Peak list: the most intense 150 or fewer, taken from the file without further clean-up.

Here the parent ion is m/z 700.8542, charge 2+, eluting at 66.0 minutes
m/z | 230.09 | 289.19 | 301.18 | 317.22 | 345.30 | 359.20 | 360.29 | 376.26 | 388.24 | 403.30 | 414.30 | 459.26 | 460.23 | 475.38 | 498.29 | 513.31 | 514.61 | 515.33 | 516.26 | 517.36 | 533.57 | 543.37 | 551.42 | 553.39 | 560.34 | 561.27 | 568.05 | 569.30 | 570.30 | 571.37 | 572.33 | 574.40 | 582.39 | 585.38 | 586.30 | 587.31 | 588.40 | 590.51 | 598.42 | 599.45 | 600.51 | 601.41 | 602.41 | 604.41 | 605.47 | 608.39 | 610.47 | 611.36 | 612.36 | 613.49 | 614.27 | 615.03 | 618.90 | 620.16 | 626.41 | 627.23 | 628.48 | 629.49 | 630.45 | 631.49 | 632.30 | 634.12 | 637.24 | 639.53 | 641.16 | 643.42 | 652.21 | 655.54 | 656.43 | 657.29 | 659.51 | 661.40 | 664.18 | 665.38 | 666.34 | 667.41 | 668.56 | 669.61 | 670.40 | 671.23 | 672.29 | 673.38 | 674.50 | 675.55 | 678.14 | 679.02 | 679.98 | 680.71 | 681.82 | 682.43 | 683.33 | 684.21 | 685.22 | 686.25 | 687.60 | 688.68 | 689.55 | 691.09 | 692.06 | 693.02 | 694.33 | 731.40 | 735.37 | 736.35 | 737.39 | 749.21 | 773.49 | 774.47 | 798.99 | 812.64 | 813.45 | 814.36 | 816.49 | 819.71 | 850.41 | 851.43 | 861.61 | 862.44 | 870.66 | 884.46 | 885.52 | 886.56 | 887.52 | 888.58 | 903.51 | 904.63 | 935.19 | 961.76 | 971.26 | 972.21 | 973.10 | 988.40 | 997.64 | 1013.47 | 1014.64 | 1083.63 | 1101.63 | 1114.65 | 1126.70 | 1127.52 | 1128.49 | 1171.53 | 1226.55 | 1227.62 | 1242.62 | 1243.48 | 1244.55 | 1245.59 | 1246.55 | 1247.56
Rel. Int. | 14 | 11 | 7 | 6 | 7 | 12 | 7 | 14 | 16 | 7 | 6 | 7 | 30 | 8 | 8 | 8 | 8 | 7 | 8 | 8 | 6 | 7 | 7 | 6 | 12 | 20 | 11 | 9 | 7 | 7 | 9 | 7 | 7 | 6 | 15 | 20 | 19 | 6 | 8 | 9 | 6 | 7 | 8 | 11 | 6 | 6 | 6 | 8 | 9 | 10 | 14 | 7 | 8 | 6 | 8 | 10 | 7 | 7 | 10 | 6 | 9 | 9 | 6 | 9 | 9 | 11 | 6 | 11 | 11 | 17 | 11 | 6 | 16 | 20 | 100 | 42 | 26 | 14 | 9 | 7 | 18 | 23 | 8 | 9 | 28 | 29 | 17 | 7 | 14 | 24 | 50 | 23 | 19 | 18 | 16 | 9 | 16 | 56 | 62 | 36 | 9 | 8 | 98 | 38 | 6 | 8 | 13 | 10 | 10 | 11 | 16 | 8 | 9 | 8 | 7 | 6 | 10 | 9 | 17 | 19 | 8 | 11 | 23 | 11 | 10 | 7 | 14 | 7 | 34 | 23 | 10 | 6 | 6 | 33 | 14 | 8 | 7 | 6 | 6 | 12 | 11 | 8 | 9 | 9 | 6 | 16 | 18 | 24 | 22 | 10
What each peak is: 517.36 = y4 | 735.37 = y6 +FA | 850.41 = y7 +D | 1013.47 = y8 +Y | 1114.65 = y9 +T | 551.42 = b3 +(tmt)-GTY | 666.34 = b4 +D | 813.45 = b5 +F | 884.46 = b6 +A | 1127.52 = b8 +EN | 1226.55 = b9 +V | 388.24 = y3 or b2 | 692.06 = precursor-H2O 2+ | 667.41 = b4 iso1 | 736.35 = y6 iso1 | 814.36 = b5 iso1 | 885.52 = b6 iso1 | 1014.64 = y8 iso1 | 1128.49 = b8 iso1 | 1227.62 = b9 iso1
Candidate: (tmt)-GTYDFAENVR (confidence 99%)
Monoisotopic mass: 1399.6935 Da; Mass error: +0.3 ppm; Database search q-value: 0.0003; Precursor neutral mass: 1399.694 Da

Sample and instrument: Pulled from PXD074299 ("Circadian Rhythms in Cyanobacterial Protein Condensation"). Taxonomy: Synechococcus elongatus PCC 7942 = FACHB-805. The sample: strain: PCC 7942; time: dawn; extract: insoluble pellet fraction. Protein cleavage by trypsin. Data were collected with CID fragmentation on Orbitrap Fusion Lumos. MS2 resolution: low (0.5 m/z tolerance).